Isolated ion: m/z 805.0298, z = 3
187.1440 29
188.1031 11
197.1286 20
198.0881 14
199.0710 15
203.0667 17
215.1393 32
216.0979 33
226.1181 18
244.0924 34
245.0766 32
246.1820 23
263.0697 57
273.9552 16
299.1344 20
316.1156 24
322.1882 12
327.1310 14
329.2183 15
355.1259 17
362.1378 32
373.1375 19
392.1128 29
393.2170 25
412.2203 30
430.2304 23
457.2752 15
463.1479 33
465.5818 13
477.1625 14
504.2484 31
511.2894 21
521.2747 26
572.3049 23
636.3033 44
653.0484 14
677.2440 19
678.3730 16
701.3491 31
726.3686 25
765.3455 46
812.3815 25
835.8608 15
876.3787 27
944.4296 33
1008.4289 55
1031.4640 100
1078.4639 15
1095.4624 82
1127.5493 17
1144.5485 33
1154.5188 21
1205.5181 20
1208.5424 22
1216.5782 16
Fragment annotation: 246.1820: y2+ +VK, 393.2170: y3+ +M[Oxidation], 521.2747: y4+ +Q, 636.3033: y5+ +D, 765.3455: y6+ +E, 1008.4289: y8+ +DQ, 1095.4624: y9+ +S, 1208.5424: y10+ +I, 215.1393: b2+ +LT, 430.2304: b4+ +NT, 329.2183: y3-CH4SO+, 457.2752: y4-CH4SO+, 504.2484: y4-NH3+, 572.3049: y5-CH4SO+, 701.3491: y6-CH4SO+, 876.3787: y7-NH3+, 944.4296: y8-CH4SO+, 1031.4640: y9-CH4SO+, 1144.5485: y10-CH4SO+, 197.1286: b2-H2O+, 412.2203: b4-H2O+, 511.2894: b5-H2O+, 726.3686: b7-NH3+, 187.1440: a2+, 188.1031: internal TN-CO, 198.0881: internal TN-H2O, 203.0667: internal SD, 216.0979: internal TN, 244.0924: internal DQ, 245.0766: internal DE, 263.0697: internal M[Oxidation]D, 316.1156: internal DEA, 355.1259: internal DQE-H2O, 362.1378: internal DVM[Oxidation], 373.1375: internal DQE, 392.1128: internal M[Oxidation]DE, 463.1479: internal M[Oxidation]DEA, 477.1625: internal DVM[Oxidation]D
Best candidate: LTNTVDVM[Oxidation]DEAISDQEDQM[Oxidation]VK
ID confidence: secure
Calculated monoisotopic mass: 2412.0672 Da | Backbone bonds with an ion: 10 of 20 | Protein match: Lipoprotein (CT1178, Q8KD76) | Protein positions: 157-177 | Organism: Chlorobaculum tepidum | Observed mass: 2412.068 Da

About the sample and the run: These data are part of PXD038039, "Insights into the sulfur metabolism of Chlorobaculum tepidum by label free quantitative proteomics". Sample source (organism): Chlorobaculum tepidum TLS. Sample details: material: extracellular sulfur globules; time: 20 hours post incubation. Digestion protease: trypsin. The method of fragmentation was HCD.